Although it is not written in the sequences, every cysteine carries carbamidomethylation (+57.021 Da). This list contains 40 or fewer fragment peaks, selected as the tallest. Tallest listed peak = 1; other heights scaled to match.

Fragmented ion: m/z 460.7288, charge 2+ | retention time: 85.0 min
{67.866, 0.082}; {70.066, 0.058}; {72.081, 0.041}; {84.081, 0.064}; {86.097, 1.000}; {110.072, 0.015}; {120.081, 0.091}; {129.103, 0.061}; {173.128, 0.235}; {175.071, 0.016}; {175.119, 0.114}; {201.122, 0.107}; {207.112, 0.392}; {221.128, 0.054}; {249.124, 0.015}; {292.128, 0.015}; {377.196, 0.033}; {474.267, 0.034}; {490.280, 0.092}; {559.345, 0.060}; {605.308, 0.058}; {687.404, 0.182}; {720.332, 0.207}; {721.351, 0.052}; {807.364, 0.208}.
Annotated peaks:
immonium L/I: 86.097
a(2): 173.128
y(7): 807.364
y(6): 720.332
y(1): 175.119
b(2): 201.122
y(4): 490.280
y(5): 605.308
y(3): 377.196
Candidate sequences:
1. LSDDLMAR (near certain)
Modifications: none
Calculated monoisotopic mass: 919.4433 Da
Error: -0.3 ppm
Matched intensity: 62%
Cleavages seen: 6 of 7
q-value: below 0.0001
From protein: Phosphonate dehydrogenase (ptxD, Q88HI1)
Precursor neutral mass: 919.443 Da

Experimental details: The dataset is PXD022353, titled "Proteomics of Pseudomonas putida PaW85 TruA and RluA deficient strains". The sample was obtained from Pseudomonas putida KT2440. Conditions of this sample: strain: PaW85 (KT2440 isogenic); material: whole cells; genotype: truA deletion; medium: M9 glucose + casamino acids; time: mid-log phase. The proteins were cleaved with trypsin. The experiment used LTQ Orbitrap XL as its mass spectrometer.